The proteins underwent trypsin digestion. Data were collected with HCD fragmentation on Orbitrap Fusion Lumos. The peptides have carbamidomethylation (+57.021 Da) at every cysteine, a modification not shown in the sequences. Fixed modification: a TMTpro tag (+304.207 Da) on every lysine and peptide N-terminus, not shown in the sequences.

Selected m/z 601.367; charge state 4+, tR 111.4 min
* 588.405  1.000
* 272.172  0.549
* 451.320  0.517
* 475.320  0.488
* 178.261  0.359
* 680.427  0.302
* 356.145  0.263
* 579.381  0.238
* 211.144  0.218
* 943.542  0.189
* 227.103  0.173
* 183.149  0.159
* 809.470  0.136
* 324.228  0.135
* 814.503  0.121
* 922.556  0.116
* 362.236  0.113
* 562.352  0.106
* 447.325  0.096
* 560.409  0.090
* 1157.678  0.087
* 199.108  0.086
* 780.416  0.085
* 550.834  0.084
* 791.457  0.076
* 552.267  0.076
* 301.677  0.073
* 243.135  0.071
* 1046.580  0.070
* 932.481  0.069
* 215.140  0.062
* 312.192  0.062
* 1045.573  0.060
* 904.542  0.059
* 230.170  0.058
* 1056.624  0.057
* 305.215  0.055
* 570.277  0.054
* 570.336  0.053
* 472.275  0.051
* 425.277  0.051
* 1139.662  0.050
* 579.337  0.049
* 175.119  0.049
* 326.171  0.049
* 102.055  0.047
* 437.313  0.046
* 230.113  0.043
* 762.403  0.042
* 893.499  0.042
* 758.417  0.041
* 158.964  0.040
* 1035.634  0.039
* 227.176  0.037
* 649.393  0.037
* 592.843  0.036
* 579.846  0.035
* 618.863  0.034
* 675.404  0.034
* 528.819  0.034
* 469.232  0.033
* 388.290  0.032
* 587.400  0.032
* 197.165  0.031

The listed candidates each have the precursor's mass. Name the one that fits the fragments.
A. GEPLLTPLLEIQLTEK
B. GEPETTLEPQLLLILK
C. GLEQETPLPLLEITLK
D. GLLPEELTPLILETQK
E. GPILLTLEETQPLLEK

GLLPEELTPLILETQK, labeled D. The counts of b and y ions that match are 5 for A, 2 for B, 3 for C, 13 for D and 2 for E.

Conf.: very high
Fragment matches: {"102.055": "immonium E", "183.149": "int(LP-CO)", "199.108": "int(TP)", "211.144": "int(LP)", "215.140": "int(LT)", "227.103": "int(PE)", "227.176": "int(LL)", "230.113": "int(TQ)", "243.135": "int(EL)", "305.215": "cleaved tag", "312.192": "int(LTP)", "324.228": "int(LLP)", "356.145": "int(PEE)", "362.236": "b1", "425.277": "int(LTPL)", "437.313": "int(PLIL)", "447.325": "a2", "451.320": "y1", "469.232": "int(LPEE)", "475.320": "b2", "560.409": "a3", "562.352": "y2-NH3", "570.277": "int(PEELT)", "579.381": "y2", "588.405": "b3", "680.427": "y3", "791.457": "y4-H2O", "809.470": "y4", "814.503": "b5", "904.542": "y5-H2O", "922.556": "y5", "943.542": "b6", "1035.634": "y6", "1056.624": "b7", "1139.662": "b8-H2O", "1157.678": "b8"}